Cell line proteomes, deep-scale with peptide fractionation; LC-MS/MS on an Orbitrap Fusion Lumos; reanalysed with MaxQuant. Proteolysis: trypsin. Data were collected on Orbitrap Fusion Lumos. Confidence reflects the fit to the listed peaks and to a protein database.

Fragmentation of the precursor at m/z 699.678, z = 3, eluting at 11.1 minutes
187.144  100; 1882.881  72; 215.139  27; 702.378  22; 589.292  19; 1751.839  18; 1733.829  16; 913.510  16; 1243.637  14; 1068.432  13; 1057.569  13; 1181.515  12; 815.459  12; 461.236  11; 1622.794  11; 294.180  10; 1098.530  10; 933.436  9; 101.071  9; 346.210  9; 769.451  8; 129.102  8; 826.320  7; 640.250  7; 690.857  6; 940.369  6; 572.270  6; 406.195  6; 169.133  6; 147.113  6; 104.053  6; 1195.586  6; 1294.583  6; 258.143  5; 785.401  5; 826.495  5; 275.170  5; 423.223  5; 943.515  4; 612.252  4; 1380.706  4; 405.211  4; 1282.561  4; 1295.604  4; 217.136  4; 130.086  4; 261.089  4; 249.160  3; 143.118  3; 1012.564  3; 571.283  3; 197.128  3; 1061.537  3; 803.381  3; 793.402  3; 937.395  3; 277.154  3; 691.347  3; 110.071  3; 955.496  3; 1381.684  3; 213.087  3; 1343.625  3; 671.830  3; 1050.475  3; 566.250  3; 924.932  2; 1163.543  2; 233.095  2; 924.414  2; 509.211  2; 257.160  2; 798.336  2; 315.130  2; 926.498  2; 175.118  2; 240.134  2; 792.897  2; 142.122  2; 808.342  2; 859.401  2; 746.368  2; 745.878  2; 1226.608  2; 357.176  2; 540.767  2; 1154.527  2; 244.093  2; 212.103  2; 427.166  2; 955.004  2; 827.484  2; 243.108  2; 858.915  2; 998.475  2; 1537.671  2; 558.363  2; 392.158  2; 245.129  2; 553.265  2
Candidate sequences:
- TLMENQHWNQLIQDAQK (prob. 99%)
Modified residues: none; Molecular formula: C90H141N27O29S; Neutral mass: 2096.012 Da; Stretches of unproven order: M3-E4, N5-Q6
Fragment matches:
mz,ion
187.14,a2+
1882.88,y15+
215.14,b2+
702.38,y6+
589.29,y5+
1751.84,b14+
1733.83,b14-H2O+
1243.64,y10+
1057.57,y9+
815.46,y7+
461.24,y4+
1622.79,y13+
933.44,y15-NH3++
101.07,immonium Q
346.21,y3+
129.10,y1-H2O+
690.86,y11++
572.27,y5-NH3+
147.11,y1+
104.05,immonium M
258.14,y2-NH3+
275.17,y2+
943.52,y8+
1380.71,y11+
1282.56,b10+
217.14,internal LM-CO
130.09,y1-NH3+
261.09,internal ME
571.28,y5-H2O+
197.13,b2-H2O+
803.38,y13-NH3++
110.07,immonium H
566.25,internal NQHW
233.10,internal ME-CO
509.21,internal ENQH
257.16,y2-H2O+
315.13,internal QDA
926.50,y8-NH3+
1226.61,y10-NH3+
357.18,internal IQD
244.09,internal EN
243.11,internal NQ
998.48,y16++
245.13,internal LM